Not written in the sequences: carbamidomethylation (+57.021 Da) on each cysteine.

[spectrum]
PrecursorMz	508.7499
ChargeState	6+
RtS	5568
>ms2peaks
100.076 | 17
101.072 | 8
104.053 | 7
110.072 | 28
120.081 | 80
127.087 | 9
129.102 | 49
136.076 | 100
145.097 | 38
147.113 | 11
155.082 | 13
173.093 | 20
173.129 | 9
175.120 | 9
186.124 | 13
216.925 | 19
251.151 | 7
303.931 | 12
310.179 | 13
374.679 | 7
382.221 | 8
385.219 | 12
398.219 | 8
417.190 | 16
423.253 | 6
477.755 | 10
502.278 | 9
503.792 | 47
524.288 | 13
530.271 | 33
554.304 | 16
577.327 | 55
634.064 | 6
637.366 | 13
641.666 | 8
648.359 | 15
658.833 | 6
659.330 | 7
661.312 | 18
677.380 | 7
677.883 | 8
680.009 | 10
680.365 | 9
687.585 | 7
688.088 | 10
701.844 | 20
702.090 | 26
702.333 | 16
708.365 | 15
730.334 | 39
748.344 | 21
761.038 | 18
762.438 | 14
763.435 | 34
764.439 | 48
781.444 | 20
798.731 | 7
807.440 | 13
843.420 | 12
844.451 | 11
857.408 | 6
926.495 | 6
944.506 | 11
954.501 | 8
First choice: ATAGDTHLGGEDFDNRLVSHFVEEFKR
Reliability: 0.90
Alternative assignments: none
Mass error: +0.8 ppm
Matched intensity: 25%
Backbone bonds with an ion: 10 of 26
Neutral mass: 3046.456 Da
Fragment assignments: 175.12 y1, 708.37 y5, 807.44 y6, 954.50 y7, 477.76 y7(2+), 554.30 y13(3+), 641.67 y15(3+), 680.01 y16(3+), 761.04 y19(3+), 798.73 y20(3+), 173.09 b2, 155.08 b2-H2O, 145.10 a2, 110.07 immonium H, 120.08 immonium F

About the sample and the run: Sampled organism(s): Mus musculus. Experimental condition: genotype: wild type; health: healthy. The digest was prepared with trypsin. MS2 spectra: HCD, acquired on Q Exactive HF-X.